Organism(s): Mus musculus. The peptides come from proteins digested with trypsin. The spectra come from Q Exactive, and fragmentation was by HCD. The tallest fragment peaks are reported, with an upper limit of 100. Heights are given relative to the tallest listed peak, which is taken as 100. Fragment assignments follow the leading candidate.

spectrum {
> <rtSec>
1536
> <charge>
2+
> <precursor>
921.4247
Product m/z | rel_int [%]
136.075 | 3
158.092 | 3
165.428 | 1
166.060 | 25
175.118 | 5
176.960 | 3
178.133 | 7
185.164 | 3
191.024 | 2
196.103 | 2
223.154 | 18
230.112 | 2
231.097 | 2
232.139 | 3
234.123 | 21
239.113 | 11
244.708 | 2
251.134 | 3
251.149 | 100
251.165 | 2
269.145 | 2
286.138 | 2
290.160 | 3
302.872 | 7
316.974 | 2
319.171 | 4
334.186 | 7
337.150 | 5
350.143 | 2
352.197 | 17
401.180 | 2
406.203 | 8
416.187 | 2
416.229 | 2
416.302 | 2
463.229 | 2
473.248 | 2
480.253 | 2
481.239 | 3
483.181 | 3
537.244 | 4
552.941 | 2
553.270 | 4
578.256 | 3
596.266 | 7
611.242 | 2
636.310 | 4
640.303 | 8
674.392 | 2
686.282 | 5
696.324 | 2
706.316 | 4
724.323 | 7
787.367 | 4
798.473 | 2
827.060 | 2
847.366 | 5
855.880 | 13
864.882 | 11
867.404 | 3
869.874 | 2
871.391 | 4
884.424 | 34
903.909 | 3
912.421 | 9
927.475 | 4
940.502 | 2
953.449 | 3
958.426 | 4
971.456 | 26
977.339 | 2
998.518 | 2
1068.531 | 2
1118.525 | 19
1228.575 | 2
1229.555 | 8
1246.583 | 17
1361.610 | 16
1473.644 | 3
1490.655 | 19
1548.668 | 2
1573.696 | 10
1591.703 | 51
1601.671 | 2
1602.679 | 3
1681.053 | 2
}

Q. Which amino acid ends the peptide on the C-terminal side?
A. R = arginine.

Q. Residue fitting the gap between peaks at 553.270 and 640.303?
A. The peaks are 87.033 apart, matching serine (S) with residue mass 87.032.

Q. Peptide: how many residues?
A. Length: 16 residues.

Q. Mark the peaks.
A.
| m/z | ion |
|---|---|
| 158.09 | y1-NH3 |
| 175.12 | y1 |
| 223.15 | a2 |
| 231.10 | int. TQ[Deamidated] |
| 232.14 | y2 |
| 239.11 | int. HT |
| 251.15 | b2 |
| 319.17 | y3 |
| 334.19 | b3-H2O |
| 352.20 | b3 |
| 406.20 | y4 |
| 463.23 | b4-H2O |
| 481.24 | b4 |
| 483.18 | int. HTQ[Deamidated]D |
| 553.27 | y5 |
| 578.26 | b5-H2O |
| 596.27 | b5 |
| 640.30 | y6 |
| 706.32 | b6-H2O |
| 724.32 | b6 |
| 787.37 | y7 |
| 855.88 | y15-H2O^2+ |
| 864.88 | y15^2+ |
| 867.40 | y8-NH3 |
| 871.39 | b7 |
| 884.42 | y8 |
| 912.42 | prec-H2O^2+ |
| 953.45 | y9-H2O |
| 958.43 | b8 |
| 971.46 | y9 |
| 1118.53 | y10 |
| 1228.58 | y11-H2O |
| 1229.56 | y11-NH3 |
| 1246.58 | y11 |
| 1361.61 | y12 |
| 1490.66 | y13 |
| 1573.70 | y14-H2O |
| 1591.70 | y14 |

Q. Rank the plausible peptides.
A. LHTQ[Deamidated]DQFSPFSFSSGR
Match confidence: 99%

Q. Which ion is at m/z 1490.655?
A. The ion observed at m/z 1490.655 is y13. It represents the last 13 residues (QDQFSPFSFSSGR), charge 1+.

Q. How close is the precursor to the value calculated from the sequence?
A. m/z calculated: 921.4263. Resulting error: -1.7 ppm.